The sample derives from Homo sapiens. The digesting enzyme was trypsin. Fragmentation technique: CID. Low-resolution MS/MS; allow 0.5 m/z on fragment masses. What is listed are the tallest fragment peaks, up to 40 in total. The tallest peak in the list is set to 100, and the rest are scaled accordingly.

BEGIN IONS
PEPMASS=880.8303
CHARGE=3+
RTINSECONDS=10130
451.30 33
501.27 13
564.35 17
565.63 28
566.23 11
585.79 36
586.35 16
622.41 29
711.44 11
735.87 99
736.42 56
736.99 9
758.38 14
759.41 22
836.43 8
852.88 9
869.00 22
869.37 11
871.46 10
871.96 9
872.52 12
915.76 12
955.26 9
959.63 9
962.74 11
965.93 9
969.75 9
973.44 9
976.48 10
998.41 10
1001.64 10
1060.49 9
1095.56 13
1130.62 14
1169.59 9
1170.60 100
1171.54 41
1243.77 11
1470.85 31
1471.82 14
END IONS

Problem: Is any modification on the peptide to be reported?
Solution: Yes, modified as follows: a TMTpro tag on the N-terminus, carbamidomethylation on C14 and a TMTpro tag on K17.

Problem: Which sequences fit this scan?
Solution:
* (+304.21)-LVIELEELNLPDSC(+57.02)FLK(+304.21) | confident

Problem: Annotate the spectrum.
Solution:
y7: 1170.60
b10^2+: 735.87
y7 isotope: 1171.54
y7^2+: 585.79
y1: 451.30
b10: 1470.85
b8^2+: 622.41
b4: 759.41
y2: 564.35
b7: 1130.62
b10 isotope: 1471.82
b16^2+: 1095.56
b6^2+: 501.27
b5: 872.52
b8: 1243.77
y3: 711.44
y4: 871.46
b6: 1001.64
b14^2+: 965.93

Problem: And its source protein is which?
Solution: Protein CMSS1 (CMSS1, Q9BQ75), residues 108 to 124.

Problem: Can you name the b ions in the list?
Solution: b4, b5, b6, b7, b8, b10, b14 and b16.

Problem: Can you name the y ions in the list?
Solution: y1, y2, y3, y4 and y7.